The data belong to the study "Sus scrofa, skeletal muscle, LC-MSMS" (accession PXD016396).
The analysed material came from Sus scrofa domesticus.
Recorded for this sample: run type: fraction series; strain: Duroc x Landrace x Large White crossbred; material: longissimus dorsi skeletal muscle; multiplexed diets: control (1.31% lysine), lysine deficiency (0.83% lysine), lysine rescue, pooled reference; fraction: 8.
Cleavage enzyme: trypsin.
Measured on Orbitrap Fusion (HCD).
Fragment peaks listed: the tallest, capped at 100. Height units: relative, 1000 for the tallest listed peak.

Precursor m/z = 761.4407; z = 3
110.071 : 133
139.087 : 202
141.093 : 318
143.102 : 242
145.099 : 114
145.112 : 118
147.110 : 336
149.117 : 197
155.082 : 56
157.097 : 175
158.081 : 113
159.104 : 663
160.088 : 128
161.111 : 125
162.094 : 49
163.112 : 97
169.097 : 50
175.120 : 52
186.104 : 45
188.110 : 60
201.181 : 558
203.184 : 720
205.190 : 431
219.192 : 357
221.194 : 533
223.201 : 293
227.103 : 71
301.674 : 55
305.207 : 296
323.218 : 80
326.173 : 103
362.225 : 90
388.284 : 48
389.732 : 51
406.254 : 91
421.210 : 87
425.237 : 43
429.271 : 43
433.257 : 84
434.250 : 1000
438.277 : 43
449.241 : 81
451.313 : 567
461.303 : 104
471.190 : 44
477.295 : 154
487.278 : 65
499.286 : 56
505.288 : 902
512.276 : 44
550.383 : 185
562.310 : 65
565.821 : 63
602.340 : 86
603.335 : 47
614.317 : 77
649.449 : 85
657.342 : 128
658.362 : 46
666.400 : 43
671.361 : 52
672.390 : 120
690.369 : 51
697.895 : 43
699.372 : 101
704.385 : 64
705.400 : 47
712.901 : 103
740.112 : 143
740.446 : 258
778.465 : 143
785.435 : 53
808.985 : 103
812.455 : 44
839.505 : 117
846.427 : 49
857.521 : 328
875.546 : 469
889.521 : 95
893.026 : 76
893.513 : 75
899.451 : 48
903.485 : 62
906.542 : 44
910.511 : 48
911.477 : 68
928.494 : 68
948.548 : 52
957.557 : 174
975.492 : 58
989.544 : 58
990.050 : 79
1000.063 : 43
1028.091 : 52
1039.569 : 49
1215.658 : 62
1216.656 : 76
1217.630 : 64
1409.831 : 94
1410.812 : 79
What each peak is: [(305.207, "intact tag"), (406.254, "a1"), (425.237, "internal-PEVV"), (429.271, "y5-H2O++"), (434.250, "b1"), (438.277, "y5++"), (451.313, "y1"), (471.190, "internal-PPM(ox)E"), (477.295, "a2"), (487.278, "b2-H2O"), (505.288, "b2"), (550.383, "y2"), (602.340, "b3"), (649.449, "y3"), (704.385, "b7++"), (846.427, "b5"), (857.521, "y5-H2O"), (875.546, "y5"), (889.521, "y10++"), (903.485, "internal-PPM(ox)EK(itraq8)")]
Plausible peptides:
1. (itraq8)-EAPPM(ox)EK(itraq8)PEVVK(itraq8): 0.99
PTMs: an iTRAQ 8-plex tag on the N-terminus, oxidation on M5, an iTRAQ 8-plex tag on K7 and an iTRAQ 8-plex tag on K12 | Source protein: Small ribosomal subunit protein uS19 (RPS15, P62844) | Protein positions: 66-77 | Species: Sus scrofa